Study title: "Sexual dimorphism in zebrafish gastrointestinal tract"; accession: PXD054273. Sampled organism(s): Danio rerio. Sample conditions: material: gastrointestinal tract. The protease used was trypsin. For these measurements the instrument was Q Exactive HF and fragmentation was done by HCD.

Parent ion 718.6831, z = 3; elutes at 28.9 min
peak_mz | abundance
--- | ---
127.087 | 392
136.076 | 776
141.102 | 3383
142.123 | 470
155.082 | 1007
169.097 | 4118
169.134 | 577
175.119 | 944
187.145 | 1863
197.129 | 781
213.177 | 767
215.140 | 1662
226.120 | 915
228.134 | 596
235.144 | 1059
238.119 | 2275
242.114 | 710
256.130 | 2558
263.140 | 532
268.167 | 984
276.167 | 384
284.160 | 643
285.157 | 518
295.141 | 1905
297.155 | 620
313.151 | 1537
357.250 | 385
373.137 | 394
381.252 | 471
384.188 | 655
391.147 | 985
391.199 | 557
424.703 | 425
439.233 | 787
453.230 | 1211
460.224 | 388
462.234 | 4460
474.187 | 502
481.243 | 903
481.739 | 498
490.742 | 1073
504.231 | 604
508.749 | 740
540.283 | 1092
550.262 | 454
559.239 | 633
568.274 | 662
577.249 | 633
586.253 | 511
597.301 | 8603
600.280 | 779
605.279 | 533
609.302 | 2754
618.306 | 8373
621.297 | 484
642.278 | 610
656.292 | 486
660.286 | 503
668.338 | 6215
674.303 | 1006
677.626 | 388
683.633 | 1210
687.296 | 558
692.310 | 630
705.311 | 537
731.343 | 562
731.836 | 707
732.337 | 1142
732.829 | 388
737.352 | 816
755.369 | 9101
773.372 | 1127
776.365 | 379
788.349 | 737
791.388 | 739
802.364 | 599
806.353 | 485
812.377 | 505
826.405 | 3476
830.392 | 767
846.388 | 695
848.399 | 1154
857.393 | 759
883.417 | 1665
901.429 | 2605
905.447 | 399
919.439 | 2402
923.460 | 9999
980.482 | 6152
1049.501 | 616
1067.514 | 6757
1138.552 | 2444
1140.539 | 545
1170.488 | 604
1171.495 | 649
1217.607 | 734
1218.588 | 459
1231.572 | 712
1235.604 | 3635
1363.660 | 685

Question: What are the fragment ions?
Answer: y1+ +R at 175.12 | y2+ +T at 276.17 | y3+ +Y at 439.23 | y4+ +T at 540.28 | y5+ +G at 597.30 | y6+ +A at 668.34 | y7+ +S at 755.37 | y8+ +A at 826.41 | y9+ +P at 923.46 | y9++ at 462.23 | y10+ +G at 980.48 | y10++ at 490.74 | y11+ +S at 1067.51 | y12+ +A at 1138.55 | y13+ +P at 1235.60 | y13++ at 618.31 | y15+ +GA at 1363.66 | y19++ at 883.42 | b2+ +LT at 215.14 | b5+ +SSD at 504.23 | b6+ +T at 605.28 | b7+ +S at 692.31 | b9+ +VG at 848.40 | b10+ +A at 919.44 | b14+ at 1231.57 | y7-H2O+ at 737.35 | y9-H2O+ at 905.45 | y9-H2O++ at 453.23 | y10-H2O++ at 481.74 | y11-H2O+ at 1049.50 | y13-NH3+ at 1218.59 | y13-H2O++ at 609.30 | b2-H2O+ at 197.13 | b3-H2O+ at 284.16 | b7-H2O+ at 674.30 | b8-H2O+ at 773.37 | b9-H2O+ at 830.39 | b10-H2O+ at 901.43 | a2+ at 187.15 | int GP-CO at 127.09 | int AP-CO at 141.10 | int GP at 155.08 | int AP at 169.10 | int GAP at 226.12 | int VGA at 228.13 | int PAS-H2O at 238.12 | int SGP at 242.11 | int PAS at 256.13 | int GAPA at 297.16 | int PASG at 313.15 | int PASAG at 384.19 | int TSSD at 391.15 | int PASGPA at 481.24 | Y immonium at 136.08

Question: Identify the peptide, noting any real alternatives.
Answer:
- LTSSDTSVGAPASGPASAGTYTR: 99%

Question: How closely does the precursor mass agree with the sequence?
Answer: Calculated m/z: 718.6818; error: +1.8 ppm.